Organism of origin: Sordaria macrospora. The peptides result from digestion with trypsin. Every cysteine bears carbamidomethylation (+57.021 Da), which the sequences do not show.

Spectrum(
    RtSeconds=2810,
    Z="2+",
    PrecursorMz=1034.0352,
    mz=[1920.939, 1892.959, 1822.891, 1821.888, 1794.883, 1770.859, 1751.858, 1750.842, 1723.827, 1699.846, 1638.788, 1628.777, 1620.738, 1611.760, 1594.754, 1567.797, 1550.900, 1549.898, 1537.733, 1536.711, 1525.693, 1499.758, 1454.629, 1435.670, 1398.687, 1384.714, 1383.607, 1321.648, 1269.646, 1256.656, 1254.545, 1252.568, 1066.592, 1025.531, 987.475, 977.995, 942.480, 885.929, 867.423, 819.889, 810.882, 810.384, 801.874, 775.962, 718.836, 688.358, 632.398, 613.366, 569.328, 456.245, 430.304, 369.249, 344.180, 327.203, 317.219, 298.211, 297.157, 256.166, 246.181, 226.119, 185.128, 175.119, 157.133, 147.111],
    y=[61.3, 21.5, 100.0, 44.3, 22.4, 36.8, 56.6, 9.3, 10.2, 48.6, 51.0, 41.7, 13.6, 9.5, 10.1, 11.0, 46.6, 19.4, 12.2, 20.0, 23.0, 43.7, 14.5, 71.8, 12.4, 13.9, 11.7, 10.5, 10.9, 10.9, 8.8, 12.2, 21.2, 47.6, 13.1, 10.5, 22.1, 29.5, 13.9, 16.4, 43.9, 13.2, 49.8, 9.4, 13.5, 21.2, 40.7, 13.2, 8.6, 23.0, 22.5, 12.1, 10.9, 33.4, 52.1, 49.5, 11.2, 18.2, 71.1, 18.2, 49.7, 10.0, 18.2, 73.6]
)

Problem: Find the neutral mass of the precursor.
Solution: 2066.056 Da [(m/z − 1.00728) × 2].

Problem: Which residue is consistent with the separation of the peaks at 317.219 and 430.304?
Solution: Spacing 113.085 -> leucine or isoleucine (L/I), residue mass 113.084.

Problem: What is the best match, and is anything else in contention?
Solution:
1. LAIAAETESDRYDTTLAVK	almost certain

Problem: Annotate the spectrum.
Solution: 147.111 (y_1) | 157.133 (a_2) | 185.128 (b_2) | 246.181 (y_2) | 256.166 (int. AIA) | 298.211 (b_3) | 317.219 (y_3) | 327.203 (int. AIAA) | 369.249 (b_4) | 430.304 (y_4) | 569.328 (b_6) | 632.398 (y_6) | 810.384 (b_15-H2O^2) | 810.882 (b_15-NH3^2) | 867.423 (b_16-NH3^2) | 1025.531 (precursor-NH3^2) | 1066.592 (y_9) | 1435.670 (b_13) | 1536.711 (b_14) | 1620.738 (b_15-NH3) | 1750.842 (b_16) | 1751.858 (y_16-H2O) | 1821.888 (b_17) | 1892.959 (a_18) | 1920.939 (b_18)
Another precursor seems to contribute: TEIIQVQTSAQAGGAPQAVKA (2+), giving 344.180 (b_3) | 613.366 (y_6) | 1256.656 (y_14) | 1384.714 (b_14)